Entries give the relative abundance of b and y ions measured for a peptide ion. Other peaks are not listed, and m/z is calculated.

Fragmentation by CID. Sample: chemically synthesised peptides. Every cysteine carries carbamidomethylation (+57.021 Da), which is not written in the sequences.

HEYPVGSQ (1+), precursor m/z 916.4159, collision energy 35
```text
267.109 = 2 <b2>
291.130 = 4 <y3>
390.198 = 2 <y4>
430.172 = 15 <b3>
487.251 = 95 <y5>
527.225 = 2 <b4>
626.293 = 19 <b5>
650.314 = 100 <y6>
683.315 = 12 <b6>
770.347 = 33 <b7>
779.357 = 3 <y7>
```

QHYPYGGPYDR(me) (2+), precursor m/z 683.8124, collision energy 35
```text
266.125 = 15 <b2>
304.162 = 1 <y2>
339.664 = 1 <y6++>
345.156 = 1 <b5++>
373.666 = 1 <b6++>
402.177 = 3 <b7++>
421.196 = 3 <y7++>
429.188 = 41 <b3>
450.704 = 1 <b8++>
469.722 = 3 <y8++>
526.241 = 1 <b4>
551.254 = 23 <y9++>
564.278 = 3 <y4>
589.749 = 3 <b10++>
619.783 = 27 <y10++>
621.299 = 9 <y5>
678.321 = 8 <y6>
746.326 = 2 <b6>
803.347 = 1 <b7>
841.384 = 5 <y7>
938.437 = 100 <y8>
1063.463 = 1 <b9>
1101.500 = 40 <y9>
1178.490 = 6 <b10>
```

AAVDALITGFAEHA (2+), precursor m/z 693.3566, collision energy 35
```text
227.114 = 4 <y2>
242.150 = 2 <b3>
356.156 = 6 <y3>
357.177 = 4 <b4>
427.194 = 25 <y4>
428.214 = 14 <b5>
515.272 = 1 <y10++>
541.298 = 39 <b6>
574.262 = 46 <y5>
622.320 = 16 <y12++>
631.283 = 100 <y6>
648.833 = 50 <b13++>
654.382 = 60 <b7>
657.838 = 24 <y13++>
732.331 = 88 <y7>
755.430 = 49 <b8>
812.451 = 14 <b9>
845.415 = 65 <y8>
958.499 = 25 <y9>
959.520 = 34 <b10>
1029.536 = 7 <y10>
1030.557 = 11 <b11>
1144.563 = 8 <y11>
1159.599 = 8 <b12>
```